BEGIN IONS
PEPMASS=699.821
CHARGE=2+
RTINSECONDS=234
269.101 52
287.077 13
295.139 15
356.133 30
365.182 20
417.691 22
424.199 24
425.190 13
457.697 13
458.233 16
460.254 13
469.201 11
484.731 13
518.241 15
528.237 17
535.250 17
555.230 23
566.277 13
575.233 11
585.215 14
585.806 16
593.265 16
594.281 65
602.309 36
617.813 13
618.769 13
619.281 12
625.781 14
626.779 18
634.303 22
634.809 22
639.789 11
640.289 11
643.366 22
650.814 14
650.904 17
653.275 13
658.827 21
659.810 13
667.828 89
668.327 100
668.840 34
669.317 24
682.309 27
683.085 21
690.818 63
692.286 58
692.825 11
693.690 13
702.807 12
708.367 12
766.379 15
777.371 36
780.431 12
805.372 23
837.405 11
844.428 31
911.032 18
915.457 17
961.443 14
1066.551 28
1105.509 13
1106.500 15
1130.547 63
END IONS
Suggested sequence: MHSQAHLATGAM(ox)K, 0.90
Mods: oxidation on M12
Monoisotopic mass: 1397.6544 Da
Measured neutral mass: 1397.627 Da
Order not shown by the fragments: A8-G10
Assigned peaks: 269.10 = b2; 356.13 = b3; 365.18 = y3; 458.23 = y9++; 555.23 = b5; 594.28 = y6; 602.31 = y12-CH4SO++; 626.78 = b12++; 634.30 = y12++; 634.81 = y12++ M+1; 667.83 = parent-CH4SO++; 668.33 = parent-CH4SO++ M+1; 690.82 = parent-H2O++; 692.29 = b6; 777.37 = a7; 780.43 = y8-CH4SO; 805.37 = b7; 844.43 = y8; 915.46 = y9; 1066.55 = y11-CH4SO; 1105.51 = b11; 1130.55 = y11

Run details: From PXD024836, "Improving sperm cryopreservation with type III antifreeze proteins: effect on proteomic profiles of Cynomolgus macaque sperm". The sample: organism: Macaca fascicularis; material: sperm. Proteins were cut into peptides with trypsin. Mass spectrometer used: timsTOF Pro.